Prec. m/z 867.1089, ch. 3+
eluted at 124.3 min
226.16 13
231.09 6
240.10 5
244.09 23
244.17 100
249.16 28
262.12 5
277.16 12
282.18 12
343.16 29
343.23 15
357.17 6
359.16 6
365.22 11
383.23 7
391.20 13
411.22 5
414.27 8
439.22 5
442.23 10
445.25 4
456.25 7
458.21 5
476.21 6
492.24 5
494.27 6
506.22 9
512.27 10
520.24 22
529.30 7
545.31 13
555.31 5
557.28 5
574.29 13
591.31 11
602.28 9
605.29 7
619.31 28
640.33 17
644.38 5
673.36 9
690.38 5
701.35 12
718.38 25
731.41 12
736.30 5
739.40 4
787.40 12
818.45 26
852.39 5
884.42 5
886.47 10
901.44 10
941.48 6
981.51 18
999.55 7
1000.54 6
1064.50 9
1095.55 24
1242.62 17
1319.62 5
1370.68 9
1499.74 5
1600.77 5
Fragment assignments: 244.17 y2, 343.23 y3, 414.27 y4, 545.31 y5, 644.38 y6, 731.41 y7, 818.45 y8, 981.51 y9, 1095.55 y10, 1242.62 y11, 1370.68 y12, 1600.77 y14, 941.48 y17 2+, 277.16 b2, 391.20 b3, 520.24 b4, 619.31 b5, 718.38 b6, 886.47 b8, 999.55 b9, 226.16 y2-H2O, 602.28 b5-NH3, 701.35 b6-NH3, 249.16 a2, 492.24 a4, 591.31 a5, 690.38 a6, 244.09 internal NE, 262.12 internal FN, 282.18 internal PAL, 343.16 internal NEV, 357.17 internal LNE, 359.16 internal TEQ, 383.23 internal PALT, 442.23 internal NEVV, 456.25 internal LNEV, 506.22 internal TEQF, 512.27 internal PALTE, 640.33 internal PALTEQ
Putative peptide: YLNEVVPALTEQFNYSSVMAVPK (0.99)
Mods: none
Elemental formula: C119H183N27O36S
Mass error: +0.3 ppm
Cleavages seen: 18 of 22
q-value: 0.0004
Organism: Streptococcus pneumoniae
Order not fixed by the main ion series: Y1-L2, P7-A8, T10-E11, P22-K23

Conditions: Species sampled: Streptococcus pneumoniae D39. Cells grown in C+Y to OD600 0.2, detergent lysis and sonication, GFP-Trap pull-down; on-bead miST digestion (deoxycholate, chloroacetamide, Trypsin/LysC), SCX desalting; LC-MS/MS on Orbitrap Exploris 480. Experimental condition: strain: D39; material: cell lysate; medium: C+Y medium; time: exponential phase (OD600 0.2); extract: GFP-Trap pull-down. Digestion was done with trypsin. The instrument was Orbitrap Exploris 480.